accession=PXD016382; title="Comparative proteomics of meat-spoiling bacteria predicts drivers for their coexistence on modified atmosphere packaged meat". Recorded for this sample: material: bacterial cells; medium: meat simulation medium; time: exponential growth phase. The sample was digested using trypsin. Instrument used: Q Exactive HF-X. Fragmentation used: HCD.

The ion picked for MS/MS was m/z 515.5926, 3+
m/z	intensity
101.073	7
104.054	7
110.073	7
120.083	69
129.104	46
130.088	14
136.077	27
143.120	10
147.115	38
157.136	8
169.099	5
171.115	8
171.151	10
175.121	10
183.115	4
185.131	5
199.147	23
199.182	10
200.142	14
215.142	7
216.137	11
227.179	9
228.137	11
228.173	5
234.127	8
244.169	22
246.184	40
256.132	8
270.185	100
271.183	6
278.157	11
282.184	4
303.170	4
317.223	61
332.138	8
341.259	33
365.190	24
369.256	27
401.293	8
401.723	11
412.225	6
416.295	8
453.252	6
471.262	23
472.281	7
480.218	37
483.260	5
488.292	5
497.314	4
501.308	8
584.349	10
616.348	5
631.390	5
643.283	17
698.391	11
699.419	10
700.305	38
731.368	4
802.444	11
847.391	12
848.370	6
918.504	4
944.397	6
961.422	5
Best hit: SKSPALNFGYN[Deamidated]SMK 99%
Mods: deamidation on N11; Molecular formula: C68H105N17O22S; Precursor mass error: +14.2 ppm; Share of listed intensity explained: 42%; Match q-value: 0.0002; Source protein: Small ribosomal subunit protein uS12 (rpsL, A0AB35G0L6); Residues: 19-32; Species: Leuconostoc gelidum; Observed mass: 1543.756 Da; Order taken from the database: S1-K2, P4-A5
Fragment matches: {"120.083": "imm F", "129.104": "y1-18", "147.115": "y1", "700.305": "y6", "480.218": "y4", "136.077": "imm Y", "365.190": "y3", "471.262": "b5", "643.283": "y5", "130.088": "y1-17", "216.137": "b2", "698.391": "b7", "278.157": "y2", "584.349": "b6", "256.132": "internal SPA", "104.054": "imm M", "453.252": "b5-18", "944.397": "y8-17", "961.422": "y8", "303.170": "b3", "282.184": "internal PAL"}